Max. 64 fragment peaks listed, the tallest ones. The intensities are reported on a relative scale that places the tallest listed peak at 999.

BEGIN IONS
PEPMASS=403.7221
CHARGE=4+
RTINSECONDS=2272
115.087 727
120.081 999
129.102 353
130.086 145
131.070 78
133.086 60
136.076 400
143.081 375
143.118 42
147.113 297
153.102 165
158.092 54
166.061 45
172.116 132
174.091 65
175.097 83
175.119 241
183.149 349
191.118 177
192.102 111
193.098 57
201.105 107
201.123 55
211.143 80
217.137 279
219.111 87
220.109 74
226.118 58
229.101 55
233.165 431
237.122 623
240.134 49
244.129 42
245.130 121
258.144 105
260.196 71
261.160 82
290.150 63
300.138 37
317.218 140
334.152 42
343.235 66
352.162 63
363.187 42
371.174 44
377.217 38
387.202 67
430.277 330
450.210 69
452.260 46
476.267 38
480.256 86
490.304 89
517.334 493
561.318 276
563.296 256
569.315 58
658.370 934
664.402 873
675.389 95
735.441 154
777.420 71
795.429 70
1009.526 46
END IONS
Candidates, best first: {"TYPIKDVHPMAALR": "99%"}
Theoretical neutral mass: 1610.8603 Da | Cleavages seen: 7 of 13 | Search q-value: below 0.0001 | Source protein: Citrate synthase (citZ, A0A0B6AR16) | Protein's organism: Priestia megaterium | Precursor neutral mass: 1610.859 Da | Order not shown by the fragments: T1-I4, D6-V7, A11-L13
Peaks accounted for: 175.12 (y1), 430.28 (y4), 561.32 (y5), 658.37 (y6), 795.43 (y7), 1009.53 (y9), 569.32 (y10(2+)), 158.09 (y1-17), 237.12 (a2), 300.14 (int(PMA)), 352.16 (int(DVH)), 371.17 (int(PMAA)), 480.26 (int(KDVH)), 136.08 (imm. Y)

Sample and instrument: The biological source of the sample is Priestia megaterium NBRC 15308 = ATCC 14581. The sample was digested using trypsin. Instrument of acquisition: Q Exactive.